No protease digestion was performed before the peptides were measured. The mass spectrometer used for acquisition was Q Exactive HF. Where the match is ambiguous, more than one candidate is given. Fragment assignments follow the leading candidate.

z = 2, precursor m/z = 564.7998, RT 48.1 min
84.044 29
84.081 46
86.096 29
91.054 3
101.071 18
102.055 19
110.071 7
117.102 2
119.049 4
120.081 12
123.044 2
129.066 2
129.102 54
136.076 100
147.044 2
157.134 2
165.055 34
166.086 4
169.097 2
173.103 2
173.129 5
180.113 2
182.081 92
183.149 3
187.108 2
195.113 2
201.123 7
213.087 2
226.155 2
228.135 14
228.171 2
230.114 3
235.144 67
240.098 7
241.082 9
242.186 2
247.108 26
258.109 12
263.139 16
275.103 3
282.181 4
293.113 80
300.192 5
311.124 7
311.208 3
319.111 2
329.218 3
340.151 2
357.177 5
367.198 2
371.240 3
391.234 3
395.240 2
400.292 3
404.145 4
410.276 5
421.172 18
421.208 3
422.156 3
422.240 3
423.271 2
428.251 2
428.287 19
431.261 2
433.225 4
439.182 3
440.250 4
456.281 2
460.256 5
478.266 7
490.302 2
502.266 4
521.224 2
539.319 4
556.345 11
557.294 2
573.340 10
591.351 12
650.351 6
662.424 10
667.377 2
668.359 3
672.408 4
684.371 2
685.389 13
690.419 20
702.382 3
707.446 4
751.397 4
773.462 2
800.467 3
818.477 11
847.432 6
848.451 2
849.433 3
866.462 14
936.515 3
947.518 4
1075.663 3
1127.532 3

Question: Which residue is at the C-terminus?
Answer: Y (tyrosine).

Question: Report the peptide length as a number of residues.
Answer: Number of residues: 9.

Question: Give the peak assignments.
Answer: 84.044 E-H2O immonium, 84.081 K-NH3 immonium, 86.096 L/I immonium, 101.071 Q immonium, 102.055 E immonium, 136.076 Y immonium, 173.129 internal SI-CO, 182.081 y1, 201.123 internal SI, 228.135 internal VQ, 228.171 internal VK, 230.114 internal QE-CO, 235.144 a2, 240.098 internal QE-H2O, 258.109 internal QE, 263.139 b2, 282.181 internal SIV-H2O, 293.113 y2-H2O, 300.192 internal SIV, 311.124 y2, 311.208 internal KSI-H2O, 329.218 internal KSI, 357.177 internal VQE, 391.234 b3, 421.172 y3-H2O, 422.156 y3-NH3, 428.251 internal SIVQ, 428.287 internal VKSI, 439.182 y3, 460.256 b4-H2O, 478.266 b4, 521.224 y4-NH3, 573.340 b5-H2O, 591.351 b5, 662.424 a6, 672.408 b6-H2O, 690.419 b6, 800.467 b7-H2O, 818.477 b7, 848.451 y7-H2O, 849.433 y7-NH3, 866.462 y7, 947.518 b8

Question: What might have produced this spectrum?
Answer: {"YVKSIVQEY": "99%"}

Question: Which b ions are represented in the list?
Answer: b2, b3, b4, b5, b6, b7 and b8.

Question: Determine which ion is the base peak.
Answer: It is Y immonium at m/z 136.076: the immonium ion of tyrosine.

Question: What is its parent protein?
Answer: tRNA (guanosine(18)-2'-O)-methyltransferase TARBP1 (TARBP1, Q13395, Homo sapiens), residues 605 to 613.